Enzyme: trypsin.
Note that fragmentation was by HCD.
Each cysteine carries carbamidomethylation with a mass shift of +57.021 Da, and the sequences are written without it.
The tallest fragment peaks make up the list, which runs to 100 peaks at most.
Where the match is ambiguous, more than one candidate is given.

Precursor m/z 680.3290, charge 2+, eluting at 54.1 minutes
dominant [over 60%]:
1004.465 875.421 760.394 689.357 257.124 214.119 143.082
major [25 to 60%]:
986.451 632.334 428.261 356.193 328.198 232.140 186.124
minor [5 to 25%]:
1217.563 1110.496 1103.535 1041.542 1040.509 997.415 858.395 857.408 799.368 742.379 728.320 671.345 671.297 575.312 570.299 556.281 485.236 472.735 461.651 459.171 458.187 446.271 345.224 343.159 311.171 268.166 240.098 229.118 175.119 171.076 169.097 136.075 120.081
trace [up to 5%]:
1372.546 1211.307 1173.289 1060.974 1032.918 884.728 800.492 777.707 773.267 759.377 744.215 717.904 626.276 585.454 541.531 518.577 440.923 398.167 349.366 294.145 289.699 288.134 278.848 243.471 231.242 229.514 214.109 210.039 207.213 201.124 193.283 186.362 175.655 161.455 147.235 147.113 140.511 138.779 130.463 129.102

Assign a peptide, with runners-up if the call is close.
[Carbamyl]-VNVEDAGGETLGR, 99%

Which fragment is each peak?
b2: 257.124
y9: 875.421
y10: 1004.465
y8: 760.394
y7: 689.357
int. NV: 214.119
b1: 143.082
int. NV-28: 186.124
b3: 356.193
y10-18: 986.451
y4-18: 428.261
y2: 232.140
a3: 328.198
y6: 632.334
y11: 1103.535
y4: 446.271
y1: 175.119
b10-18: 997.415
y9-18: 857.408
b6: 671.297
y8-18: 742.379
y5: 575.312
y3: 345.224
b7: 728.320
int. NVE: 343.159
int. VE: 229.118
b11-18: 1110.496
y9-17: 858.395
int. NVED: 458.187
b2-17: 240.098
b4: 485.236
y7-18: 671.345
int. VE-28: 201.124

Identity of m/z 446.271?
The annotation at m/z 446.271 is y4, which stands for the last 4 residues (TLGR), charge 1+.